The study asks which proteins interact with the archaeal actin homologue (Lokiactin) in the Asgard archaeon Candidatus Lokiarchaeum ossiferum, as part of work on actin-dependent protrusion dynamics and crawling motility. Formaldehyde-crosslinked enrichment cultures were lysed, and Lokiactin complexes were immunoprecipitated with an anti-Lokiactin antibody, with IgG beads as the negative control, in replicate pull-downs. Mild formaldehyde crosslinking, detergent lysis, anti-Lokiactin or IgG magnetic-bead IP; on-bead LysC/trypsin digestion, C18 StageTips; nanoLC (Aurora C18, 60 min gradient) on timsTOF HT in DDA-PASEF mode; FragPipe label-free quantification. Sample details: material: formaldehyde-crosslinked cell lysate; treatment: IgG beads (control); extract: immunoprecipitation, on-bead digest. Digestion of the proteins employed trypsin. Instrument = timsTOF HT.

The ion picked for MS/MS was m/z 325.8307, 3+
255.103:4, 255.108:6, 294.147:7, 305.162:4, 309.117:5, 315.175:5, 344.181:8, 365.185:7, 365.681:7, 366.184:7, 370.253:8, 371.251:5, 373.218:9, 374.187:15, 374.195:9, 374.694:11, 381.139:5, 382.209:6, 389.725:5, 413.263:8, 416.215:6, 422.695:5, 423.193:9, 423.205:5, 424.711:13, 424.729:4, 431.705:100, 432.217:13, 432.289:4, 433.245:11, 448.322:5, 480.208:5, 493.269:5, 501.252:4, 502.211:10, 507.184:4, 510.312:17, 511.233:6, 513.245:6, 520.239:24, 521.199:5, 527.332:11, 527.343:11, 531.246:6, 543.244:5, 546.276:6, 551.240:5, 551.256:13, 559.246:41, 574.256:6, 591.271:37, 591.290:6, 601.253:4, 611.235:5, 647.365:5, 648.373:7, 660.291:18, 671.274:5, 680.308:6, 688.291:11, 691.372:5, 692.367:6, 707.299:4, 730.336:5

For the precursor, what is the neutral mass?
It is 974.470 Da, since (m/z − 1.00728) × 3 gives that value.

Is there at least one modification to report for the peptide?
No.

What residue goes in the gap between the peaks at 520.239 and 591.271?
The gap is 71.032, which matches alanine (A), residue mass 71.037.

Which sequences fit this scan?
IDRASEER (0.90)

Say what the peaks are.
y4 520.239 | y5 591.271 | y6²⁺ 374.187 | y7²⁺ 431.705 | y5-NH3 574.256 | y6-NH3 730.336 | y6-H2O²⁺ 365.185 | y6-NH3²⁺ 365.681 | y7-H2O²⁺ 422.695 | y7-NH3²⁺ 423.193 | internal RAS 315.175

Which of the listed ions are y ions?
y4, y5, y6 and y7.

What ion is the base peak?
The m/z 431.705 peak is y7²⁺, meaning the last 7 residues (DRASEER), charge 2+.